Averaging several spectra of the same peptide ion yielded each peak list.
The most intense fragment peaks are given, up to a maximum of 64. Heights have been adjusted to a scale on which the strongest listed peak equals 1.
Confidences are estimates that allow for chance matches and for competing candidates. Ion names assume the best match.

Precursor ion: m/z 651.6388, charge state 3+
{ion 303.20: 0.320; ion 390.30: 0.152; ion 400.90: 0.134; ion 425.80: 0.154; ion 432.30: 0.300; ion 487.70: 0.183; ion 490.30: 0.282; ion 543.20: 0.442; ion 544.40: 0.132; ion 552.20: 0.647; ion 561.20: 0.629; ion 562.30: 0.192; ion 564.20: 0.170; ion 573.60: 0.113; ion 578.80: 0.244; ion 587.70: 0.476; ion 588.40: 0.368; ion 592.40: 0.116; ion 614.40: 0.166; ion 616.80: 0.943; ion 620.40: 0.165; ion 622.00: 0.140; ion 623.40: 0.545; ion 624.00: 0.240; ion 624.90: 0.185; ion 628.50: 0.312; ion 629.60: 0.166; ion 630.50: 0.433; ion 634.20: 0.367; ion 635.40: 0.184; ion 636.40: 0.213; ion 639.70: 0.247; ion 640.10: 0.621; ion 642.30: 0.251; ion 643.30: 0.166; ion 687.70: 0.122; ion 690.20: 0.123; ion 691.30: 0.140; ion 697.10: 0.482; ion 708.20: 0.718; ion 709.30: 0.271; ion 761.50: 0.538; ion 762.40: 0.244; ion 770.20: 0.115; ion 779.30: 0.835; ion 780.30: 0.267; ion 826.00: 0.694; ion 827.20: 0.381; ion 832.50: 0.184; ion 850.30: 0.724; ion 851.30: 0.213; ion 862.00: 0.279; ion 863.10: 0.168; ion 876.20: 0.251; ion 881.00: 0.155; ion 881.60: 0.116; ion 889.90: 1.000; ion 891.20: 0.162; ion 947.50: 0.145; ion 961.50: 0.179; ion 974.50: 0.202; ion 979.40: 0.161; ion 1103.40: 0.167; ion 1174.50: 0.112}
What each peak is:
303.20	y(2)
390.30	y(6)++
425.80	y(7)++
432.30	y(3)
487.70	b(9)++
490.30	y(8)++
543.20	b(10)-H2O++ or y(4)-H2O
552.20	b(10)++
561.20	y(4)
562.30	y(4) isotope
564.20	y(9)++
578.80	b(11)-H2O++
587.70	b(11)++
592.40	y(10)++
614.40	b(12)-H2O++
623.40	b(12)++
690.20	y(5)-H2O
697.10	b(13)++
708.20	y(5)
709.30	y(5) isotope
761.50	b(14)++
770.20	b(7)
779.30	y(6)
780.30	y(6) isotope
826.00	b(15)++
850.30	y(7)
851.30	y(7) isotope
881.00	b(16)-H2O++
889.90	b(16)++
974.50	b(9)
979.40	y(8)
1103.40	b(10)
1174.50	b(11)
Peptide matches:
* NIKVDEAGFEAAM(+15.99)EEQR, 99%
Chemical formula: C81H129N23O31S
Explained intensity: 60%
Backbone bonds with an ion: 10 of 16
Source protein: Alanine--tRNA ligase (alaS, P00957)
Location: 417-433
Species: Escherichia coli

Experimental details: Species: Escherichia coli. Which fragmentation method? CID. Fragment m/z values are accurate only to about 0.5.